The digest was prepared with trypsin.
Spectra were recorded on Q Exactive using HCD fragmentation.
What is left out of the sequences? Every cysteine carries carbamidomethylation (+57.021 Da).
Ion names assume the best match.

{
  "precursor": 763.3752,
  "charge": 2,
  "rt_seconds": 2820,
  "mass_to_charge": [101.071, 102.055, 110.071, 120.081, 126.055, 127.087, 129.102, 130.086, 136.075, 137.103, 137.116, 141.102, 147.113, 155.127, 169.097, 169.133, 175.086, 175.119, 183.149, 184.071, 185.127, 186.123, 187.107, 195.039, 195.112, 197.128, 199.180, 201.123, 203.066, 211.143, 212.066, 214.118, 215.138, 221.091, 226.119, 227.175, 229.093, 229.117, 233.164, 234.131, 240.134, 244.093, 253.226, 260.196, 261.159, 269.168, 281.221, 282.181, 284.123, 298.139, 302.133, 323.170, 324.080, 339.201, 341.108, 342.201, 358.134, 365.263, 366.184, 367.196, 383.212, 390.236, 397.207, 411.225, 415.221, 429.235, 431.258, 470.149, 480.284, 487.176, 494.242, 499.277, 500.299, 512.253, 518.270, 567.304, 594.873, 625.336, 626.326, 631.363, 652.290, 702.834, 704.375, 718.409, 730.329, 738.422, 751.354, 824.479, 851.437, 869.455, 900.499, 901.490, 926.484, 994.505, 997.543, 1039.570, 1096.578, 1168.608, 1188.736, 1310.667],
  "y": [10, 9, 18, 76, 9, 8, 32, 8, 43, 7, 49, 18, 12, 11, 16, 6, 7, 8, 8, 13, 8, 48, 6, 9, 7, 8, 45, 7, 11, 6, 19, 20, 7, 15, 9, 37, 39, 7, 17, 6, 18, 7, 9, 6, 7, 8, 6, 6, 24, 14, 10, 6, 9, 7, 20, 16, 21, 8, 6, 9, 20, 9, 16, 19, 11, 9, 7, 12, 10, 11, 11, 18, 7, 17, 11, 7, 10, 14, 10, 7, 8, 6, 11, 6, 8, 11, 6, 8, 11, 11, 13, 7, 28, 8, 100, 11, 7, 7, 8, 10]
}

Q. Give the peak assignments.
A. 155.13 is y1, 269.17 is y2, 383.21 is y3, 512.25 is y4, 625.34 is y5, 738.42 is y6, 869.46 is y7, 926.48 is y8, 1039.57 is y9, 1168.61 is y10, 229.09 is b2, 358.13 is b3, 487.18 is b4, 137.12 is y1-18, 366.18 is y3-17, 494.24 is y4-18, 212.07 is b2-17, 341.11 is b3-17, 470.15 is b4-17, 102.06 is Imm-E

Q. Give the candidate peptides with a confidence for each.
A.
1. NNEEIGMLLENNK(+8)	99%

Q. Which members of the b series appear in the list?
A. b2, b3 and b4.

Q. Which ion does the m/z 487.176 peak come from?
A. It is b4 at m/z 487.176: the first 4 residues (NNEE), charge 1+.